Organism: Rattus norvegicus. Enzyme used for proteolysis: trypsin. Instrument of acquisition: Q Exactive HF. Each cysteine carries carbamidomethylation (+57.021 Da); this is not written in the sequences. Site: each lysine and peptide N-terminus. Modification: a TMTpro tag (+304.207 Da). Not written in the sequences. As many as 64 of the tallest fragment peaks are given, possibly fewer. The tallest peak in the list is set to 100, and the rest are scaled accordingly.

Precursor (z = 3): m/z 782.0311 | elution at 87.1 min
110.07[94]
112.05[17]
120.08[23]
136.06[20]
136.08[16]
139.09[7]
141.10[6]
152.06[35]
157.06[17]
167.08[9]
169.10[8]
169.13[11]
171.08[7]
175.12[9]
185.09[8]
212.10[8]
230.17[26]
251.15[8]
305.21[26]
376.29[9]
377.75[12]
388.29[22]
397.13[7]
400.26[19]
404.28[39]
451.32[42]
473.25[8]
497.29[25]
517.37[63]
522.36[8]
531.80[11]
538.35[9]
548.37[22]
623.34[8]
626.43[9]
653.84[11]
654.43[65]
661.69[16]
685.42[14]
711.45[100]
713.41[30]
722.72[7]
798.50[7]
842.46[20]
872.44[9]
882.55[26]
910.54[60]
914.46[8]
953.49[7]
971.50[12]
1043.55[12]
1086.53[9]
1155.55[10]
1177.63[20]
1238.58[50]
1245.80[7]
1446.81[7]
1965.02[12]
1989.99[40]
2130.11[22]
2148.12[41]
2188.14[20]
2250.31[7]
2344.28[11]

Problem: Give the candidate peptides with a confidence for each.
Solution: VLHGAQT(+79.97)S(+79.97)DEEKDF
Chance of being right: 99%

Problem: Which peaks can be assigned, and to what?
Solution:
  713.41 y3 +KDF
  842.46 y4 +E
  971.50 y5 +E
  1086.53 y6 +D
  404.28 b1 +V
  517.37 b2 +L
  654.43 b3 +H
  711.45 b4 +G
  910.54 b6 +AQ
  953.49 y5-18
  1155.55 y7-98
  497.29 b7-98^2+
  376.29 a1
  626.43 a3
  882.55 a6
  251.15 int LH
  110.07 imm. H
  120.08 imm. F
  305.21 intact tag

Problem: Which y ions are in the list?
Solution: y3, y4, y5 and y6.

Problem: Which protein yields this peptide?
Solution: SRA stem-loop-interacting RNA-binding protein, mitochondrial (Slirp, D4A4W6), residues 143 to 156.